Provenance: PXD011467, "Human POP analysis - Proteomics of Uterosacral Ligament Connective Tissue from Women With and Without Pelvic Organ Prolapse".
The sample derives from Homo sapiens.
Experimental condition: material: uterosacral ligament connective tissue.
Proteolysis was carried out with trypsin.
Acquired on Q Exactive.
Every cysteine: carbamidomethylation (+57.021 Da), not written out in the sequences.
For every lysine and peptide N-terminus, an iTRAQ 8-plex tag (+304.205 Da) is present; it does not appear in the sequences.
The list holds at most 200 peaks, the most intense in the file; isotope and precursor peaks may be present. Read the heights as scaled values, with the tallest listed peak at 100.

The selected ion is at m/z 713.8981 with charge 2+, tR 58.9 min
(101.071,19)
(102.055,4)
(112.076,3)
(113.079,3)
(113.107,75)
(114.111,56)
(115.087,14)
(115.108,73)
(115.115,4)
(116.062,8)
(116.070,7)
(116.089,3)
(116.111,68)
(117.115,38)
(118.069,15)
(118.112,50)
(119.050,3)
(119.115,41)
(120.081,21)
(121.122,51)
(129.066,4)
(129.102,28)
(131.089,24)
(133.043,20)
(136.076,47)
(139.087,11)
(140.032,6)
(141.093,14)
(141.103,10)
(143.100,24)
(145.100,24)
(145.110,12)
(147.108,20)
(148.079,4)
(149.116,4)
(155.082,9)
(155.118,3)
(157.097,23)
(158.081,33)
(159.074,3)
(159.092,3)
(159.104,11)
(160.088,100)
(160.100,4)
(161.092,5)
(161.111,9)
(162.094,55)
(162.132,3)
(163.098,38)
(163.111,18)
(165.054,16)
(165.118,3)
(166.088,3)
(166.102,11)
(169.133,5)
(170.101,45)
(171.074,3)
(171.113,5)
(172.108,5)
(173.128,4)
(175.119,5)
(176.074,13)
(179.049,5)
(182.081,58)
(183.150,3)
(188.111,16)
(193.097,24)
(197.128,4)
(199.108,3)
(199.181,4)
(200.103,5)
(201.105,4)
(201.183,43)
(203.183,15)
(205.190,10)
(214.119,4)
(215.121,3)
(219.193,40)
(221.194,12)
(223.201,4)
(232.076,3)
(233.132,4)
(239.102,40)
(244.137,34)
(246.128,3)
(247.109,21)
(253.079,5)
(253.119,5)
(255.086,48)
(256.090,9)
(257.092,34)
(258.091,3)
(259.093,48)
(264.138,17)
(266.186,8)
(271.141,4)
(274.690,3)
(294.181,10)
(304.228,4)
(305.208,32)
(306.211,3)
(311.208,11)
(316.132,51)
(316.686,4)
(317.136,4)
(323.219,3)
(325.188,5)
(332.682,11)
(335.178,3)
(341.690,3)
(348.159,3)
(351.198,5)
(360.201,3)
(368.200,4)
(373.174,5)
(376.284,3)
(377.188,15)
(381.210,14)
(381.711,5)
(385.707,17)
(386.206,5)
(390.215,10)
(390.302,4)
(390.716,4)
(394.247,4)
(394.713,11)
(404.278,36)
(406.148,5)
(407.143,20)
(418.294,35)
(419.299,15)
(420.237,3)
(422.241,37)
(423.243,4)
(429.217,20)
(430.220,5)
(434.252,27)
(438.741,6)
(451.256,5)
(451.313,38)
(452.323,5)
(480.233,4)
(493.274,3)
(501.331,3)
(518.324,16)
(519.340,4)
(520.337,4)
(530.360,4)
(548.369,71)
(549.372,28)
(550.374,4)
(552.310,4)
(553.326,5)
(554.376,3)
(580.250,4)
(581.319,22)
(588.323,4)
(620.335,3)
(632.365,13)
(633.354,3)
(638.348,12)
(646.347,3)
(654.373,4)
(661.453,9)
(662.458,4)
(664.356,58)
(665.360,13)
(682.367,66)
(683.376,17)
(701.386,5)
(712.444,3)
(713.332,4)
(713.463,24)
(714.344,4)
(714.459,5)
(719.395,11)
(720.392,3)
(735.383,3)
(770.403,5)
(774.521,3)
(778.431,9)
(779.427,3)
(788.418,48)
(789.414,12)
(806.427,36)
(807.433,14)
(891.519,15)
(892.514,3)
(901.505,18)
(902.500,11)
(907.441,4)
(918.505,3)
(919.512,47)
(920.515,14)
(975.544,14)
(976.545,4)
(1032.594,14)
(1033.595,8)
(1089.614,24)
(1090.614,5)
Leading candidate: VNNSSLIGVGY
Confidence: 99%
Calculated mass: 1425.7770 Da
Precursor error: +3.2 ppm
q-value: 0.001
Neutral mass: 1425.782 Da
Cleavage: one end was not made by the enzyme
Residues the ladder does not order: none
Fragment annotation:
182.081  y1 +Y
239.102  y2 +G
404.278  b1 +V
518.324  b2 +N
632.365  b3 +N
719.395  b4 +S
806.427  b5 +S
919.512  b6 +L
1032.594  b7 +I
1089.614  b8 +G
701.386  b4-18
788.418  b5-18
901.505  b6-18
376.284  a1
778.431  a5
891.519  a6
136.076  Imm-Y
113.107  reporter ion
114.111  reporter ion
115.108  reporter ion
115.115  reporter ion
116.111  reporter ion
117.115  reporter ion
118.112  reporter ion
119.115  reporter ion
121.122  reporter ion
720.392  b4+i
779.427  a5+i
789.414  b5-18+i
807.433  b5+i
920.515  b6+i
1033.595  b7+i
1090.614  b8+i